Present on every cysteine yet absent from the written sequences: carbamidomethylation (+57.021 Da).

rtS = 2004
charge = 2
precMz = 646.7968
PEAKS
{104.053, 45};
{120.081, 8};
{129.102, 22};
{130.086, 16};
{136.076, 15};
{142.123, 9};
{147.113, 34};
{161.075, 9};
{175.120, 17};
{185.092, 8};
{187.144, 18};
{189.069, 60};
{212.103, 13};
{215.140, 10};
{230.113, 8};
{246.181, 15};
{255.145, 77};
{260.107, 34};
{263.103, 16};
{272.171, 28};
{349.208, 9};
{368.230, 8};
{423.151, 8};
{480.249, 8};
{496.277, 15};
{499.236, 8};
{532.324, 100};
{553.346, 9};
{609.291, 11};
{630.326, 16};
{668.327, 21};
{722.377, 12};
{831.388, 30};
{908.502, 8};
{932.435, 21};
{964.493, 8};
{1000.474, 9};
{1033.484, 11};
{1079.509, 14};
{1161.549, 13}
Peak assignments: 104.053 is imm M, 129.102 is y1-H2O, 130.086 is y1-NH3, 136.076 is imm Y, 147.113 is y1, 161.075 is a2, 189.069 is b2, 212.103 is int(GAT-H2O), 230.113 is int(GAT), 246.181 is y2, 260.107 is b3, 423.151 is int(YGDS), 496.277 is y4, 668.327 is y6, 831.388 is y7, 932.435 is y8, 1033.484 is y9, 1161.549 is y11
Top hit: MGATTYGDSYVK (confident, 99%)
Modifications: none
Formula: C56H85N13O20S
Calculated monoisotopic mass: 1291.5755 Da
Precursor mass error: +2.8 ppm
Intensity explained: 49%
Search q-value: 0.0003
From protein: Uncharacterized protein (CHLRE_06g278194v5, A8J907)
Position in protein: 314-325
Species: Chlamydomonas reinhardtii
Cleavage: one end was not made by the enzyme

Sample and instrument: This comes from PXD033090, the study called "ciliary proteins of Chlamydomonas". Taxonomy: Chlamydomonas reinhardtii. Conditions of this sample: strain: 21gr (CC-1690, mt+); genotype: wild type; material: cilia. Enzyme used for proteolysis: trypsin. Which instrument and fragmentation? Q Exactive HF and HCD.